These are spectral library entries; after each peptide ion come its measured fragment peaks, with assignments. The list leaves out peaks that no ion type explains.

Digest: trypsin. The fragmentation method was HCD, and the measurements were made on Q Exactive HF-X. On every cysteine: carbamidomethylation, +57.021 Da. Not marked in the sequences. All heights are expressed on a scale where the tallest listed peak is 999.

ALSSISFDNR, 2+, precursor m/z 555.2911
120.0829	307	imm. F
157.1359	999	a2
175.1217	458	y1
185.1312	558	b2
289.1661	507	y2
341.1906	245	b4-H2O
551.2645	190	y4
638.2990	884	y5
751.3844	257	y6
838.4160	295	y7
925.4511	901	y8
Confidence: high, 99%

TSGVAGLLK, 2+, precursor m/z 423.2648
117.0674	34	SG-CO internal
129.1043	364	y1-H2O
130.0883	182	y1-NH3
145.0630	104	SG internal
147.1150	291	y1
161.0945	896	a2
171.0791	111	b2-H2O
189.0899	508	b2
228.1011	219	b3-H2O
242.1542	80	AGL internal
242.1890	31	y2-H2O
244.1324	42	SGV internal
246.1129	105	b3
260.2009	198	y2
285.1604	46	GVAG internal
317.1868	75	a4
345.1815	35	b4
355.2379	42	AGLL internal
373.2855	48	y3
414.2588	58	precursor-H2O++
430.3088	202	y4
501.3464	570	y5
600.4164	149	y6
657.4390	999	y7
726.4669	68	y8-H2O
744.4730	404	y8
Confidence: high, 99%